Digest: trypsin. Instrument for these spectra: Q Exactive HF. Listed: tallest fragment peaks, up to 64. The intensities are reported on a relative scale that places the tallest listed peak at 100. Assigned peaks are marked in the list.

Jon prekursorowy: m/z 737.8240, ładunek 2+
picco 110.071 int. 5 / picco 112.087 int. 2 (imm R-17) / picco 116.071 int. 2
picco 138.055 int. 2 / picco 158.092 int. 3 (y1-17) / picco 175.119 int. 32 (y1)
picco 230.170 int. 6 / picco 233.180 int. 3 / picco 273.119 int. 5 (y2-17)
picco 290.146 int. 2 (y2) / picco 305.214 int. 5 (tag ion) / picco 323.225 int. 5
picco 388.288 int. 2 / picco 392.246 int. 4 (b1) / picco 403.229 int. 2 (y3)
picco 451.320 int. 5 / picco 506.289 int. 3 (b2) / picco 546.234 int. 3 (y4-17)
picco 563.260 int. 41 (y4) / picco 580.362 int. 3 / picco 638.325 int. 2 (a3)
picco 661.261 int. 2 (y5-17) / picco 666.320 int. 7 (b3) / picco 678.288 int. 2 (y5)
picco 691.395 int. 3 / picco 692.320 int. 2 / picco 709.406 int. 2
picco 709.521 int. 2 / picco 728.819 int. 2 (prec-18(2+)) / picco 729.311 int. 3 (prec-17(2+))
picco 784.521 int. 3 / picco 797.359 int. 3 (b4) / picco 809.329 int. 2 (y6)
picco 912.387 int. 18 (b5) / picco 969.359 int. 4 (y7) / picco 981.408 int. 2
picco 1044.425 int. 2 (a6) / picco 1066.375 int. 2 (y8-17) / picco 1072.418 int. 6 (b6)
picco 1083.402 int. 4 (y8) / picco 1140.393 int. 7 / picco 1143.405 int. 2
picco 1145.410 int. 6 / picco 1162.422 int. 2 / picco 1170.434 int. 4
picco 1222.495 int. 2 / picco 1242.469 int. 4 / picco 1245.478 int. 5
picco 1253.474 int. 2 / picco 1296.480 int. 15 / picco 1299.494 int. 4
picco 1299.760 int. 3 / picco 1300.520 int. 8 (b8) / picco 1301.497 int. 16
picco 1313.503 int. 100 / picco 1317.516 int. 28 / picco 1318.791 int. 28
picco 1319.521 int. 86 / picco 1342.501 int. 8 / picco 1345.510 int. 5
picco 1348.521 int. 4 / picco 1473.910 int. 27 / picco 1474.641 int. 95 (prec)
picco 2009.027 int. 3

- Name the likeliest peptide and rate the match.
  1. (tmtpro)-SNC(cam)MDC(cam)LDR | confident, 99%

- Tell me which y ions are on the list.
  y1, y2, y3, y4, y5, y6, y7 and y8.